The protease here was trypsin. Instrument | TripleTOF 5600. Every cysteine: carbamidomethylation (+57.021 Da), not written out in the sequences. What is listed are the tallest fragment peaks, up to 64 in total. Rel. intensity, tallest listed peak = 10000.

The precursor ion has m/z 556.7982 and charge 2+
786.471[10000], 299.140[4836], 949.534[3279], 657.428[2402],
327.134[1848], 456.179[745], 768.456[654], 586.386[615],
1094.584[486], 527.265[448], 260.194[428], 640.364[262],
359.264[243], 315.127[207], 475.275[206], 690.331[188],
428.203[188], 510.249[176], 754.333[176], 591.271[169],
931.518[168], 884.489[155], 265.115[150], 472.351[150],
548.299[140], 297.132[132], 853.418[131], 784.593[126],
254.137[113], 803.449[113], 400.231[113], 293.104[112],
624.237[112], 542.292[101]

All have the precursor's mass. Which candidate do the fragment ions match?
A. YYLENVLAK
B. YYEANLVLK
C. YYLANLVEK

Choice B, YYEANLVLK. How many b and y ions does each candidate match? 4 for A, 12 for B and 4 for C.

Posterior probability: 0.99
Fragment ions: y2 at 260.194 | a2 at 299.140 | int EAN at 315.127 | b2 at 327.134 | y3 at 359.264 | b3 at 456.179 | y4 at 472.351 | y8 2+ at 475.275 | precursor-NH3 2+ at 548.299 | y5 at 586.386 | b5-NH3 at 624.237 | y6 at 657.428 | b6 at 754.333 | y7-H2O at 768.456 | y7 at 786.471 | b7 at 853.418 | y8-H2O at 931.518 | y8 at 949.534